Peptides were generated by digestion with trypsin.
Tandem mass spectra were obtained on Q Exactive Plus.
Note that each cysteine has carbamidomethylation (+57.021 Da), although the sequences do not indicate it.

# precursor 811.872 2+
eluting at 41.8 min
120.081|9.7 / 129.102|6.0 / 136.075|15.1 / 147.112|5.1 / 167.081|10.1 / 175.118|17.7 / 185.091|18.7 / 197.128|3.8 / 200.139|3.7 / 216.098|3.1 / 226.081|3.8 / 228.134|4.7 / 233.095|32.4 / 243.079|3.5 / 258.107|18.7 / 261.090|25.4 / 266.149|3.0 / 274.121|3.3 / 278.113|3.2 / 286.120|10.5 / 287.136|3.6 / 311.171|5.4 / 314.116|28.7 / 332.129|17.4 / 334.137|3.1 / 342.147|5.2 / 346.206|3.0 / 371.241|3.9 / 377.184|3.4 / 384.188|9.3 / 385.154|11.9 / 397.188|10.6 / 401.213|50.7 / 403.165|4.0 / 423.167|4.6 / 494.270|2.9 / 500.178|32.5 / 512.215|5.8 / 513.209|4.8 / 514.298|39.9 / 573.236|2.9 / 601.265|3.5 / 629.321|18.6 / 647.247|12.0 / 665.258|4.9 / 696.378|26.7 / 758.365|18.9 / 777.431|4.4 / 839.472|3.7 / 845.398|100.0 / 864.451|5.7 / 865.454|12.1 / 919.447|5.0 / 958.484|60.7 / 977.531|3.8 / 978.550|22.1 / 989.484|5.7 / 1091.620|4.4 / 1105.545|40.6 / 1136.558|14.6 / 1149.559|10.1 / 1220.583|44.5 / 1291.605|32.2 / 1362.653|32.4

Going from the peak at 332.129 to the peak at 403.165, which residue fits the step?
The difference is 71.036, which corresponds to alanine (A), residue mass 71.037.

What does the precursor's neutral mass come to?
The neutral mass is 1621.729 Da, from (m/z − 1.00728) × 2.

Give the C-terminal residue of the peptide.
It is arginine (R).

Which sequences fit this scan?
1. EMAADFLSEDLPER: 99%

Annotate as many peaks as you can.
y7 = 845.398, y8 = 958.484, y3 = 401.213, y10 = 1220.583, y9 = 1105.545, y4 = 514.298, b5-H2O = 500.178, a2 = 233.095, y12 = 1362.653, y11 = 1291.605, b3-H2O = 314.116, b2 = 261.090, y6 = 758.365, int(AAD) = 258.107, y5 = 629.321, y1 = 175.118, b3 = 332.129, b6-H2O = 647.247, b4-H2O = 385.154, immonium F = 120.081, y3-NH3 = 384.188, b6 = 665.258, b4 = 403.165, y2-NH3 = 287.136, b2-H2O = 243.079, int(MAA) = 274.121, int(ADF) = 334.137